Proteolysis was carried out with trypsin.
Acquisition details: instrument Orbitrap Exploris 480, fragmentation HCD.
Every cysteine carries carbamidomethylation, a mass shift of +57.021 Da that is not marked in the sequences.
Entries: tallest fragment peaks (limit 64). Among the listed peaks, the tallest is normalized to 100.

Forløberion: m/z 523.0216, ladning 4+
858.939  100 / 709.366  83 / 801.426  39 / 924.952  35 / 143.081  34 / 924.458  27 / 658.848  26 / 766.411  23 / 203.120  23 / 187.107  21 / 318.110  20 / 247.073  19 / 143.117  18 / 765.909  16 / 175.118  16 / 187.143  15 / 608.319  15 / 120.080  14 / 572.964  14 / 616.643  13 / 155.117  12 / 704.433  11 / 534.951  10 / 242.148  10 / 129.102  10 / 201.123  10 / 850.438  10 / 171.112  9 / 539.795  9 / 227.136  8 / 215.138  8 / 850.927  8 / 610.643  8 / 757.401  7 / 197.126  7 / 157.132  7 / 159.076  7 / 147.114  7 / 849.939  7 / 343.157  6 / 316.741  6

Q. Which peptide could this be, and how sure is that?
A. AAVMDALTTHFRPEFINR
Posterior probability: 0.99

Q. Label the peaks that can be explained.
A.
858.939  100 y14(2+) / 709.366  83 y11(2+) / 801.426  39 y13(2+) / 924.952  35 y15(2+)+i / 143.081  34 b2 / 924.458  27 y15(2+) / 658.848  26 y10(2+) / 766.411  23 y12(2+)+i / 203.120  23 ? / 187.107  21 ? / 318.110  20 internal MDA / 247.073  19 internal MD / 143.117  18 internal AV-CO / 765.909  16 y12(2+) / 175.118  16 y1 / 187.143  15 internal LT-CO / 608.319  15 y9(2+) / 120.080  14 F immonium / 572.964  14 y14(3+) / 616.643  13 y15(3+) / 155.117  12 ? / 704.433  11 ? / 534.951  10 ? / 242.148  10 b3 / 129.102  10 ? / 201.123  10 ? / 850.438  10 y14-H2O(2+)+i / 171.112  9 internal AV / 539.795  9 y8(2+) / 227.136  8 ? / 215.138  8 internal LT / 850.927  8 ? / 610.643  8 ? / 757.401  7 y6-H2O / 197.126  7 internal LT-H2O / 157.132  7 ? / 159.076  7 ? / 147.114  7 ? / 849.939  7 y14-H2O(2+) / 343.157  6 ? / 316.741  6 ?